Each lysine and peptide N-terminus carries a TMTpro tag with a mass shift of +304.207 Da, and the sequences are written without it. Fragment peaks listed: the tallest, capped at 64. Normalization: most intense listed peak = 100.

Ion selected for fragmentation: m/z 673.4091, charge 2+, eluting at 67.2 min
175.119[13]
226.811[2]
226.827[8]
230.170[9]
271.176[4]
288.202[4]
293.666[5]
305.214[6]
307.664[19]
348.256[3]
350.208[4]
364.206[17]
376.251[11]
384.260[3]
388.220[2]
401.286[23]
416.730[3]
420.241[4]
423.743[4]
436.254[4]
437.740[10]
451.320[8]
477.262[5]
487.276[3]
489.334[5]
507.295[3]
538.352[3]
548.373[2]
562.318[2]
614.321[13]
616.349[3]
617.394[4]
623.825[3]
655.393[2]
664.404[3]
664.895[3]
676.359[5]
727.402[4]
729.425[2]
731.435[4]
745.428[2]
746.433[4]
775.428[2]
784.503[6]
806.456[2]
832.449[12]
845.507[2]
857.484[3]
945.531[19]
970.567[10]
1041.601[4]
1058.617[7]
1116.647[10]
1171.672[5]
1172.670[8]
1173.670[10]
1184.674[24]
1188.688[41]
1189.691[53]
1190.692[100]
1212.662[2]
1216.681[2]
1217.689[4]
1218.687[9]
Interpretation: ALQNVDLIR
Confidence in the match: almost certain
Mods: only the fixed ones; Monoisotopic mass: 1344.8050 Da; Precursor error: -1.0 ppm; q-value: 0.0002; Neutral mass: 1344.804 Da
Explained peaks: y1 175.12, y2-NH3 271.18, y2 288.20, cleaved tag 305.21, a1 348.26, b1 376.25, y3-NH3 384.26, y3 401.29, y7-H2O 2+ 420.24, b2 489.33, b3 617.39, p-H2O 2+ 664.40, p-NH3 2+ 664.90, y6 729.43, b4 731.44, y7 857.48, b6 945.53, y8 970.57, b7 1058.62

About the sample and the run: The digestion used trypsin. Run on Orbitrap Fusion Lumos.